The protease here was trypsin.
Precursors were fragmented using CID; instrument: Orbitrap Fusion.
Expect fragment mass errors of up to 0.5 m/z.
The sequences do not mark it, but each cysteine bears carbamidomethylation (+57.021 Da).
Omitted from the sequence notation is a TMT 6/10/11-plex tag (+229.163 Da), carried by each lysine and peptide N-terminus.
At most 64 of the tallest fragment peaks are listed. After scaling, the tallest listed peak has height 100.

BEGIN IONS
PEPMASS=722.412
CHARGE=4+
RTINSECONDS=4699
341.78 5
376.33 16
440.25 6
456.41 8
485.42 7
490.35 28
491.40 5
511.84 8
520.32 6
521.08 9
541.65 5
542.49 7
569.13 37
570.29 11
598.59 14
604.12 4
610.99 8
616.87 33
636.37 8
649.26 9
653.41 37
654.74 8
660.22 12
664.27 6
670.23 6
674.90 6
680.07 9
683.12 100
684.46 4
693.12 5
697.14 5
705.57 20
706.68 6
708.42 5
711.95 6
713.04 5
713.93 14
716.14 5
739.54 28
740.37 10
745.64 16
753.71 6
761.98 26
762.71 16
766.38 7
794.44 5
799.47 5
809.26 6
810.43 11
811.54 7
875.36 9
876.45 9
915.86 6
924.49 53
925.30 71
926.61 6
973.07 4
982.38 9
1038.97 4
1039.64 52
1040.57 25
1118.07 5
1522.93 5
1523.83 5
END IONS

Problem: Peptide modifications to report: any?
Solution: Nope.

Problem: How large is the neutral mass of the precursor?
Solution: 2885.619 Da, i.e. (m/z − 1.00728) × 4.

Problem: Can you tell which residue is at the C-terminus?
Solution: K, that is, lysine.

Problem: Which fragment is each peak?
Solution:
mz,ion
376.33,y1
440.25,y5^2
456.41,b2
490.35,y2
491.40,y2 M+1
569.13,b8^2
636.37,y3-NH3
653.41,y3
683.12,y9^2
705.57,b10^2
739.54,y10^2
761.98,b11^2
766.38,y4
810.43,b12^2 or b5
876.45,y12^2
924.49,y13^2 or b14^2
973.07,y14-H2O^2
982.38,y14^2
1038.97,y15^2
1039.64,y6 or b7
1522.93,b11
1523.83,b11 M+1

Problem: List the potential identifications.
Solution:
* ILLLQNDPCLLPEVCLLYNK, probability 0.99

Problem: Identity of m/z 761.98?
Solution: At m/z 761.98 the ion is b11^2, which denotes the first 11 residues (ILLLQNDPCLL), charge 2+.

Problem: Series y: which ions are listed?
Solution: y1, y2, y3, y4, y5, y9, y10, y12, y14 and y15.

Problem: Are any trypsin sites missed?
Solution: Zero.